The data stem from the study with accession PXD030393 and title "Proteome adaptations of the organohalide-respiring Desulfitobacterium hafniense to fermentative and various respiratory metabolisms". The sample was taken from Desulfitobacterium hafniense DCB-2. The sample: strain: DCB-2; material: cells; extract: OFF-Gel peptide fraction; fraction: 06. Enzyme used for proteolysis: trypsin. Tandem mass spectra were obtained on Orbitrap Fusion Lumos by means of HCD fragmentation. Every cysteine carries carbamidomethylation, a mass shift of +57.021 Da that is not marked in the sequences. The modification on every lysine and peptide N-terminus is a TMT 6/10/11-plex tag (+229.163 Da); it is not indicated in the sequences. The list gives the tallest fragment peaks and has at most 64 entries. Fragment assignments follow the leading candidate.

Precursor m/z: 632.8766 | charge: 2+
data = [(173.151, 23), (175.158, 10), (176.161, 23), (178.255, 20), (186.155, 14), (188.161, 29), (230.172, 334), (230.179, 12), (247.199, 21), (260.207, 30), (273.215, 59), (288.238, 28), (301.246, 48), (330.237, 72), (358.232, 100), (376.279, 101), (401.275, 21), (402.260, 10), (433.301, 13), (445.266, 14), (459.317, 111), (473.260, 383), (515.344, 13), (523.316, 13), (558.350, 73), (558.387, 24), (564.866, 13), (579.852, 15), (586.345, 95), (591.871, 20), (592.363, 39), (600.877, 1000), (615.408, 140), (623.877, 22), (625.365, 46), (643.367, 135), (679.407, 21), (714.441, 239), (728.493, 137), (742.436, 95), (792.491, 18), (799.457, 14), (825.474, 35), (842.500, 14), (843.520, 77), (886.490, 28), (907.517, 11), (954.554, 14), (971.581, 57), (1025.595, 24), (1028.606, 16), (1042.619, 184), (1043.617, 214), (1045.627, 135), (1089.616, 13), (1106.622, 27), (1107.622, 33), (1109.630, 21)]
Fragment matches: 376.28 y1; 523.32 y2; 679.41 y4; 792.49 y5; 907.52 y6; 358.23 b1; 473.26 b2; 586.35 b3; 643.37 b4; 742.44 b5; 459.32 y2-CH4SO; 558.39 y3-CH4SO; 615.41 y4-CH4SO; 728.49 y5-CH4SO; 843.52 y6-CH4SO; 825.47 b6-CH4SO; 330.24 a1; 445.27 a2; 558.35 a3; 714.44 a5; 600.88 parent-CH4SO++; 623.88 parent-H2O++; 230.17 intact tag
Assignment: QDIGVM[Oxidation]K (prob. 99%)
Elemental formula: C49[13C]8H99N11[15N]2O16S | Calculated monoisotopic mass: 1263.7263 Da | Mass error: +9.8 ppm | Intensity explained: 71% | Cleavages seen: 6 of 6 | Source protein: Uncharacterized protein (Dhaf_4444, B8FVP7) | Organism: Desulfitobacterium hafniense